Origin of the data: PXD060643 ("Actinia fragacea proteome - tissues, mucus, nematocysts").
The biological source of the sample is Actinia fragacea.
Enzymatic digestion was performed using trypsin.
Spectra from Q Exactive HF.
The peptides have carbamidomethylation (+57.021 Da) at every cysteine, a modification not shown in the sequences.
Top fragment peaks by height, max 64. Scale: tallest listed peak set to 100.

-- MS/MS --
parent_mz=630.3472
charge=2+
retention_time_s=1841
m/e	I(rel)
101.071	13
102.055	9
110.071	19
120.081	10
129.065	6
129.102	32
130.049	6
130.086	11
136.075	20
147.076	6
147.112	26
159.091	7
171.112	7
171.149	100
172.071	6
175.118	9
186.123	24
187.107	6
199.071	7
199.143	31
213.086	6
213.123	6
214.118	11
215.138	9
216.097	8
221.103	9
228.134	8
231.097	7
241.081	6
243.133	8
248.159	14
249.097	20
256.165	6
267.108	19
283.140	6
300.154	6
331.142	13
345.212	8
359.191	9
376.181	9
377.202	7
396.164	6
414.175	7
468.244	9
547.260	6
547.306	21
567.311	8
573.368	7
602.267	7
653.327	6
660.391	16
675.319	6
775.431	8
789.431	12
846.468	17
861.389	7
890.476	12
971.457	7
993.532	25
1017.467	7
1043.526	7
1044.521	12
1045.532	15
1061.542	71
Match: VVGNTEIGIETK
Posterior probability: 50%
Next best: VVGNTELGIETK [50%]
Assignments, taking the likeliest candidate: {"y1": 147.11, "y2": 248.16, "y3": 377.20, "y5": 547.31, "y6": 660.39, "y7": 789.43, "y8": 890.48, "y10": 1061.54, "b2": 199.14, "b3": 256.17, "y1-H2O": 129.10, "y1-NH3": 130.09, "y3-H2O": 359.19, "y10-H2O": 1043.53, "y10-NH3": 1044.52, "a2": 171.15, "IG internal": 171.11, "GN internal": 172.07, "TE-H2O internal": 213.09, "EI-CO internal": 215.14, "NT internal": 216.10, "TE internal": 231.10, "EI internal": 243.13, "EIG internal": 300.15, "E immonium": 102.06, "y10-NH3 M+1": 1045.53}